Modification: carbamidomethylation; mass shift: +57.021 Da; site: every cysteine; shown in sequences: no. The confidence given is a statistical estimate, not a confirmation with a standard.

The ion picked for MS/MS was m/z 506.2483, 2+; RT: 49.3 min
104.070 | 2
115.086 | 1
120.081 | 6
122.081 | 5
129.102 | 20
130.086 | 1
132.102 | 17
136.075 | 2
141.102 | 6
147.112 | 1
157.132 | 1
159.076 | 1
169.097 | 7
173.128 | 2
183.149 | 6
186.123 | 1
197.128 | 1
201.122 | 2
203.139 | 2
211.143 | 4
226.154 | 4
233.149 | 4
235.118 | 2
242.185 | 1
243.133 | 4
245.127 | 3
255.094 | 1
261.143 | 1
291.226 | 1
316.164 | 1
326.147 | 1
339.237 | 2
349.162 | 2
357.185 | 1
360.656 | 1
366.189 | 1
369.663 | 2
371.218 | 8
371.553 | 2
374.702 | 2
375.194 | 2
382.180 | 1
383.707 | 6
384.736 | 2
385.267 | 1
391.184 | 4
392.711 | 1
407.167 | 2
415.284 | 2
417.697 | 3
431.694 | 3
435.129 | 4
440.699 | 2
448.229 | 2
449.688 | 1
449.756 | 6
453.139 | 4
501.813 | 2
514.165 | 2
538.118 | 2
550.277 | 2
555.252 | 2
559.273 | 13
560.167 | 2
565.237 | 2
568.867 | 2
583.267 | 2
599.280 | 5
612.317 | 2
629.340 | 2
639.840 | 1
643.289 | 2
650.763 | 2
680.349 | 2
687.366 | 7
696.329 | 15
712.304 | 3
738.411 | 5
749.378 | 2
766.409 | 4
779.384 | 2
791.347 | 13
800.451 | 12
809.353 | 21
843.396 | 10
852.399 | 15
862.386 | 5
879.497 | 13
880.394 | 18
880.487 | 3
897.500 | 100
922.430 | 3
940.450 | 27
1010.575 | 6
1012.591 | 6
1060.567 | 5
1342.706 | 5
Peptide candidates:
* APFPHGDSAL: 0.99
Elemental formula: C46H66N12O14; Monoisotopic mass: 1010.4821 Da; Error: -0.1 ppm; Cleavages seen: 7 of 9; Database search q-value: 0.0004; From protein: Ran-binding protein 9 (RANBP9, Q96S59)
Matched peaks: y9 at 940.450; b8 at 809.353; b9 at 880.394; y1 at 132.102; y7 at 696.329; a9 at 852.399; b8-18 at 791.347; y8 at 843.396; b2 at 169.097; a2 at 141.102; imm(F) at 120.081; b9-18 at 862.386; y6 at 599.280; y9-18 at 922.430; b9-18^2+ at 431.694; y2 at 203.139; b5 at 550.277; PHGDSA internal at 565.237; PHGD internal at 407.167; b9^2+ at 440.699; b3 at 316.164

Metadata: This sample is of Homo sapiens origin. The peptides were analyzed without enzymatic digestion. Measurements were performed with Orbitrap Fusion Lumos as the instrument.